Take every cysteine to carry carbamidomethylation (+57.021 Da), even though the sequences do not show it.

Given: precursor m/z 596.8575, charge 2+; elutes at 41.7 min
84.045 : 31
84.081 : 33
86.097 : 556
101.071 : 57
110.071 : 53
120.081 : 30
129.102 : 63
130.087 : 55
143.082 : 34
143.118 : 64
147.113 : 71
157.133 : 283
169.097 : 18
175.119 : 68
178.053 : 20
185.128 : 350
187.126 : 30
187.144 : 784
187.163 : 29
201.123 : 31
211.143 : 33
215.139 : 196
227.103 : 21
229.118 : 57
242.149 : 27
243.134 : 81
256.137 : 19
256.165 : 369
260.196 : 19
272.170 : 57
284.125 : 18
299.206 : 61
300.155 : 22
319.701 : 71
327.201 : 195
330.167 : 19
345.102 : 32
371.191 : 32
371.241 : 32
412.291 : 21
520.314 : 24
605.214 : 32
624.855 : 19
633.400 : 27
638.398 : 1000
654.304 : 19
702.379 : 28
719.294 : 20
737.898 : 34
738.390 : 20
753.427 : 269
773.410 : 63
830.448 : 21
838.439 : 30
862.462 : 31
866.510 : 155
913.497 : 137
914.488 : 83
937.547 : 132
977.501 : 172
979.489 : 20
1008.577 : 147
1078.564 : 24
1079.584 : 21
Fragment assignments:
y1: 175.12
y2: 272.17
y3: 371.24
y6: 638.40
y6++: 319.70
y7: 753.43
y8: 866.51
y9: 937.55
y10: 1008.58
b2: 185.13
b3: 256.17
b4: 327.20
a2: 157.13
a4: 299.21
AA internal: 143.08
PA internal: 169.10
ID-CO internal: 201.12
ID internal: 229.12
DPA internal: 284.13
AID internal: 300.16
AAID internal: 371.19
immonium L/I: 86.10
Candidate sequences:
- ALAAIDPAVVPR	firm, 99%
Theoretical neutral mass: 1191.6976 Da
Bond coverage: 8 of 11
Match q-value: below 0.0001
Source protein: Polyprenyl synthetase (RAM_20770, A0A9R0NXX7)
Species: Amycolatopsis mediterranei
Observed mass: 1191.700 Da
Residues the ladder does not order: A1-L2, P7-V9

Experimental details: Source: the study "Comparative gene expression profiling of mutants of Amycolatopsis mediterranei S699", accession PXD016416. The analysed material came from Amycolatopsis mediterranei S699. Experimental condition: material: cells. Protease: trypsin. Tandem mass spectra were obtained on Q Exactive.